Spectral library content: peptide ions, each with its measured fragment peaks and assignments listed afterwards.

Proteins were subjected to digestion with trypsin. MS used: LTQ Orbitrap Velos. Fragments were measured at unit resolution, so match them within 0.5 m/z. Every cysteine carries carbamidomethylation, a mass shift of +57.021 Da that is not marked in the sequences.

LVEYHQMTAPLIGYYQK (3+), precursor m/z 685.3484
mz[358.24] = 125
mz[471.37] = 113
mz[491.52] = 999 "y8++"
mz[492.44] = 125
mz[527.05] = 155 "y9++"
mz[528.23] = 128
mz[529.19] = 161
mz[537.49] = 210 "b9++"
mz[559.37] = 706
mz[560.36] = 166
mz[563.60] = 68
mz[577.11] = 66
mz[585.74] = 99 "b10++"
mz[586.52] = 71
mz[599.40] = 82
mz[601.37] = 159 "y4"
mz[628.58] = 148
mz[633.61] = 177
mz[640.60] = 89
mz[641.52] = 87
mz[642.55] = 352 "b11++ or b5"
mz[643.45] = 88
mz[648.20] = 129
mz[649.20] = 106
mz[650.11] = 102
mz[654.29] = 78
mz[657.57] = 88
mz[658.41] = 784 "y5"
mz[659.40] = 302 "y5 isotope"
mz[660.54] = 76
mz[663.64] = 178
mz[666.60] = 150
mz[667.58] = 204
mz[668.52] = 143
mz[670.20] = 105
mz[671.23] = 79
mz[672.45] = 502
mz[673.44] = 196
mz[674.23] = 84
mz[675.23] = 158
mz[676.14] = 163
mz[690.52] = 98
mz[698.64] = 326
mz[699.51] = 255
mz[718.61] = 74 "b13-H2O++"
mz[727.67] = 127 "b13++"
mz[771.49] = 481 "y6"
mz[772.49] = 168 "y6 isotope"
mz[809.67] = 72
mz[811.43] = 524
mz[812.48] = 192
mz[884.42] = 103 "y7 or b7-NH3"
mz[899.55] = 218
mz[900.55] = 84
mz[912.69] = 86
mz[921.70] = 454 "y15++"
mz[922.55] = 104
mz[954.78] = 112 "b16++"
mz[981.56] = 422 "y8"
mz[982.55] = 221 "y8 isotope"
mz[1002.48] = 70 "b8"
mz[1055.48] = 74 "b9-H2O"
mz[1073.50] = 387 "b9"
mz[1074.50] = 226 "b9 isotope"
Certainty: 0.99